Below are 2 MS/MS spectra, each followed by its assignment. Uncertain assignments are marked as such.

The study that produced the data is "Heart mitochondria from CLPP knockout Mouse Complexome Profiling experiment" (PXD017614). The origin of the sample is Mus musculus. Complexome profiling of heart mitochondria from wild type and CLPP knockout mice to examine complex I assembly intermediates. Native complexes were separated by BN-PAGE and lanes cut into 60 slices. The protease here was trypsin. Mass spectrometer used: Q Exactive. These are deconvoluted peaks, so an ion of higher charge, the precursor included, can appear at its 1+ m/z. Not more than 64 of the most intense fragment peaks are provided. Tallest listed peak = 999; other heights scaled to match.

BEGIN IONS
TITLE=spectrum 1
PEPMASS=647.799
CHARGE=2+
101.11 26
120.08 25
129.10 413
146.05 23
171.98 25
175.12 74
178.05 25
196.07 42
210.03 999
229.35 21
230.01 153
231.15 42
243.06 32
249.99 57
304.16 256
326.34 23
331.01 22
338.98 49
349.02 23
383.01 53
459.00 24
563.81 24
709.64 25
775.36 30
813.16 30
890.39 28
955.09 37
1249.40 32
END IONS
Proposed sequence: KFEDTSPADER
Confidence in the match: 90%
Bond coverage: 4 of 10
Protein's organism: Mus musculus
Peak identities:
* 304.16 = y(2)
* 175.12 = y(1)
* 775.36 = y(7)
* 890.39 = y(8)
* 101.11 = a(1)
* 120.08 = Imm-F

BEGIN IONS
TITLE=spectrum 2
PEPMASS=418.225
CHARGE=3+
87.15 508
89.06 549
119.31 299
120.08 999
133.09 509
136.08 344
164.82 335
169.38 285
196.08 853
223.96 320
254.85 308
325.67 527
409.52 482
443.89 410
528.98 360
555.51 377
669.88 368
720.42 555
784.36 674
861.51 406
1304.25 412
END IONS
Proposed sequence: EFNEKTKDIK via the M+1 peak
Confidence in the match: 35%
Competing matches: another sequence or form [65%]
Peak identities:
* 120.08 = Imm-F
* 861.51 = y(7)